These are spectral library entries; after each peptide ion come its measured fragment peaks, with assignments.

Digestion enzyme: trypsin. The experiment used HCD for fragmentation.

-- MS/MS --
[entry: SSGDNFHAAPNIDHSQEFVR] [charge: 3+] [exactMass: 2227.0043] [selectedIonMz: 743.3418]
         n        m/z   Height % Annotation
         1    110.072        100      imm H
         2    765.391         74         y6
         3    902.451         52         y7
         4    671.333         44      y11^2
         5   1017.476         41         y8
         6    175.120         35         y1
         7    887.367         30         b9
         8    451.729         28       y7^2
         9    129.103         26
        10   1341.660         25        y11
        11    678.359         24         y5
        12    810.899         23      y14^2
        13    706.853         22      y12^2
        14    147.077         21         a2
        15    745.412         20
        16    816.331         20         b8
        17    737.670         20  prec-17^3
        18    212.103         19 internal-PN
        19    452.241         18
        20    209.104         17 internal-HA
        21    120.081         14      imm F
        22    175.072         14         b2
        23    540.935         14
        24    662.826         13   y11-17^2
        25    717.294         13
        26    364.152         13
        27   1326.577         13        b13
        28   1098.466         12        b11
        29    136.076         12
        30    421.256         12         y3
        31    440.215         11 internal-PNID
        32    147.114         11
        33    262.130         11
        34    698.342         10   y12-17^2
        35    662.331         10   y11-18^2
        36    442.725         10    y7-18^2
        37   1412.692         10        y12
        38    737.343         10  prec-18^3
        39    714.328          9
        40    381.215          9
Match confidence: confident

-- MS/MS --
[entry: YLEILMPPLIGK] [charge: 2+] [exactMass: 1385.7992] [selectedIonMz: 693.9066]
         n        m/z   Height % Annotation
         1    120.081        100
         2    295.145         98
         3    267.150         84
         4    676.369         61
         5    624.411         48         y6
         6    920.492         40
         7    249.161         27         a2
         8    136.076         26      imm Y
         9    326.173         21
        10    394.214         21
        11    991.531         20
        12    277.156         17         b2
        13    245.130         15
        14    217.135         15
        15    406.200         15         b3
        16    351.205         12
        17    227.104         12
        18    570.295         10
        19    755.449          9         y7
        20    243.136          9
        21    110.072          8
        22    471.227          8
        23   1090.595          8
        24    450.271          8
        25    473.242          8
        26    823.438          8
        27    215.140          8
        28    226.463          7
        29    878.430          7
        30    204.135          7         y2
        31    247.145          6
        32    421.286          6 internal-PPLI
        33    227.177          6
        34    717.367          6
        35    129.103          6      y1-18
        36    779.365          6
        37    527.355          6         y5
        38    868.539          6         y8
        39    318.183          6
        40    356.222          5 internal-LEI
Match confidence: confident